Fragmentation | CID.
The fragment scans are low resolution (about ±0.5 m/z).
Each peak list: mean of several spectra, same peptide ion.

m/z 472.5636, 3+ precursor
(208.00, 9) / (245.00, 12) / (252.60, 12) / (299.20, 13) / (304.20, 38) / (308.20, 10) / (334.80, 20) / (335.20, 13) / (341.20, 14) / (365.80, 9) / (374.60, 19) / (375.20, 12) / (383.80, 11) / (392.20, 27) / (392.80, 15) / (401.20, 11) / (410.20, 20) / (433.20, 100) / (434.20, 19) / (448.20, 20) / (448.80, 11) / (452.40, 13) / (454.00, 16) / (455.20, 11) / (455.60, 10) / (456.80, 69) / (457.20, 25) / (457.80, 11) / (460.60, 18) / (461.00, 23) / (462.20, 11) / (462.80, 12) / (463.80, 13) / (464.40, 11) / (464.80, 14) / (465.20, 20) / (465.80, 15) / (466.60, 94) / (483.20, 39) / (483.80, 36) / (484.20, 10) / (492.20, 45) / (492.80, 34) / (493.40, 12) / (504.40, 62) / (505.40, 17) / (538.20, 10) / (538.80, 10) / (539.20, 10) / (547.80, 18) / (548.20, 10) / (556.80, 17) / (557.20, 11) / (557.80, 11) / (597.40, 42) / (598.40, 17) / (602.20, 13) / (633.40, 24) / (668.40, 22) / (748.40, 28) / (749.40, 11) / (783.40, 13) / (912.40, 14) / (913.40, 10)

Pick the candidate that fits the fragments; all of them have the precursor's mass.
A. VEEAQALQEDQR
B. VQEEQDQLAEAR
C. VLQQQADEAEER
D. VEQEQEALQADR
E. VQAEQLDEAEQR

C

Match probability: 99%
Assignments: 433.20 -> y3, 466.60 -> precursor-18^3+, 456.80 -> b8^2+, 504.40 -> y4, 492.20 -> b9^2+, 597.40 -> b5, 483.20 -> b9-18^2+, 304.20 -> y2, 748.40 -> y6, 392.20 -> b7^2+, 633.40 -> y5, 668.40 -> b6, 410.20 -> y7^2+, 334.80 -> b6^2+, 434.20 -> y3 isotope, 598.40 -> b5 isotope, 556.80 -> b10^2+, 505.40 -> y4 isotope, 912.40 -> b8, 341.20 -> b3, 783.40 -> b7, 749.40 -> y6 isotope, 538.20 -> y9^2+, 913.40 -> b8 isotope